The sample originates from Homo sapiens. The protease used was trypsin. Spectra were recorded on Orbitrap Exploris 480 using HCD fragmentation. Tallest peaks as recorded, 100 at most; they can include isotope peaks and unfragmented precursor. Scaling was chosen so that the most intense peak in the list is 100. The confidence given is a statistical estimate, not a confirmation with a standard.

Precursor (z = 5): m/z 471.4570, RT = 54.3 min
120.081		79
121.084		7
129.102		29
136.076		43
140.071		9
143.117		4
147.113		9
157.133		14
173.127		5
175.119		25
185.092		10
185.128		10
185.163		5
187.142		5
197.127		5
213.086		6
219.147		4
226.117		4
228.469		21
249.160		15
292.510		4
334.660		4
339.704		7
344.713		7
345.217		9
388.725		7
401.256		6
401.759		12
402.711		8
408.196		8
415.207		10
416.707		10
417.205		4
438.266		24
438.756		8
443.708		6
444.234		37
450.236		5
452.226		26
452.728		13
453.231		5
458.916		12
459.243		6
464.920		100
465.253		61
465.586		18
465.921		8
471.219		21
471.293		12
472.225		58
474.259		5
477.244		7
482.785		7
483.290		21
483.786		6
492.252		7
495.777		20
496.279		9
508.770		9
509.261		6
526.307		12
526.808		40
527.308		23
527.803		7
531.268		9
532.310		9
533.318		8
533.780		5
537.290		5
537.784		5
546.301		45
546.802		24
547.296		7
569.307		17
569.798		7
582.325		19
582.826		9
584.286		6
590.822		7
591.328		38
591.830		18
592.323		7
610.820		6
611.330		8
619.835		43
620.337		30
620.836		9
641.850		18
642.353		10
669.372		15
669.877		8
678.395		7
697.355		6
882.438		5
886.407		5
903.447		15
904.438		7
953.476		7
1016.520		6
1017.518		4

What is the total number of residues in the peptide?
Residue count: 20.

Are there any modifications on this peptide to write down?
No, there is none to report.

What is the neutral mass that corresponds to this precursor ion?
Using (m/z − 1.00728) × 5, the mass is 2352.249 Da.

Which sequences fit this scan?
KGTHFNFAIVFTDVKRPGYR (firm)

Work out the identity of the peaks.
| m/z | ion |
|---|---|
| 175.12 | y1 |
| 492.25 | y4 |
| 388.73 | y6^2 |
| 438.27 | y7^2 |
| 292.51 | y7^3 |
| 495.78 | y8^2 |
| 546.30 | y9^2 |
| 619.84 | y10^2 |
| 669.37 | y11^2 |
| 416.71 | b7^2 |
| 903.45 | b8 |
| 452.23 | b8^2 |
| 1016.52 | b9 |
| 508.77 | b9^2 |
| 569.31 | b15^3 |
| 537.29 | y9-H2O^2 |
| 537.78 | y9-NH3^2 |
| 610.82 | y10-H2O^2 |
| 611.33 | y10-NH3^2 |
| 334.66 | b6-NH3^2 |
| 408.20 | b7-NH3^2 |
| 886.41 | b8-NH3 |
| 443.71 | b8-NH3^2 |
| 120.08 | F immonium |
| 136.08 | Y immonium |
| 121.08 | F immonium isotope |
| 417.21 | b7^2 isotope |
| 452.73 | b8^2 isotope |
| 453.23 | b8^2 2nd isotope |
| 496.28 | y8^2 isotope |
| 546.80 | y9^2 isotope |
| 620.34 | y10^2 isotope |
| 620.84 | y10^2 2nd isotope |
| 669.88 | y11^2 isotope |
| 1017.52 | b9 isotope |

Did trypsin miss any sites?
2; cleavage was missed after K1 and K15.

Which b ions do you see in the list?
b7, b8, b9 and b15.